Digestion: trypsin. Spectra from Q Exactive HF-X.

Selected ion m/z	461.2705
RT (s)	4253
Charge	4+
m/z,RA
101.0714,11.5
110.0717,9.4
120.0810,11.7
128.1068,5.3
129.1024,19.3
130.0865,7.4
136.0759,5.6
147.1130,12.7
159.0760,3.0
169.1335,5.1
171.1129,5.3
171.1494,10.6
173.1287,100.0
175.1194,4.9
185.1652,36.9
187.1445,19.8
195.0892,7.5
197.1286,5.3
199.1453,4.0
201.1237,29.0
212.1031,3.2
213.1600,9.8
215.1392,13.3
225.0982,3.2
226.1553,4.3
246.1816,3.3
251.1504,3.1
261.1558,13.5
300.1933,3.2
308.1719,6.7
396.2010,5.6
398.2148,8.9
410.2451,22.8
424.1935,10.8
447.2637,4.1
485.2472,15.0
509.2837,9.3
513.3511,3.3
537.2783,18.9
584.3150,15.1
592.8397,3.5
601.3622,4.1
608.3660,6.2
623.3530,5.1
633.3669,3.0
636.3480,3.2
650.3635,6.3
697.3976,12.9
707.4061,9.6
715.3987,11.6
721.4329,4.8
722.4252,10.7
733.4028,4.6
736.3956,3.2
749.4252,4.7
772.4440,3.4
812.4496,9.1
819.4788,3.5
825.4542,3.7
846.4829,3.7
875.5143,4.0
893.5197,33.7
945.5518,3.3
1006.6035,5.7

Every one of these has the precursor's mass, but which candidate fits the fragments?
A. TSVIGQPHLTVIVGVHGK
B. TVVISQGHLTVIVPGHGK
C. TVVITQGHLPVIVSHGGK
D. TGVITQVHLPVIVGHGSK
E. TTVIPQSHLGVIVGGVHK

TVVITQGHLPVIVSHGGK, candidate C. Per candidate, the matched b and y ions number 1 for A, 6 for B, 12 for C, 8 for D and 1 for E.

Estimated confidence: very strong, 99%
What each peak is: 173.1287: a2; 185.1652: int VI-CO; 893.5197: y9; 201.1237: b2; 187.1445: int IT-CO; 129.1024: y1-H2O; 584.3150: y6; 485.2472: y5; 261.1558: y3; 215.1392: int IT; 697.3976: y7; 147.1130: y1; 715.3987: y14 2+; 101.0714: imm(Q); 424.1935: int TQGH; 171.1494: int VV-CO; 213.1600: int VI; 110.0717: imm(H); 398.2148: y4; 195.0892: int GH; 130.0865: y1-NH3; 308.1719: int GHL; 1006.6035: y10; 197.1286: int PV; 169.1335: int PV-CO; 447.2637: y9 2+; 199.1453: int VV; 875.5143: y9-H2O; 225.0982: int SH; 300.1933: b3; 251.1504: int HL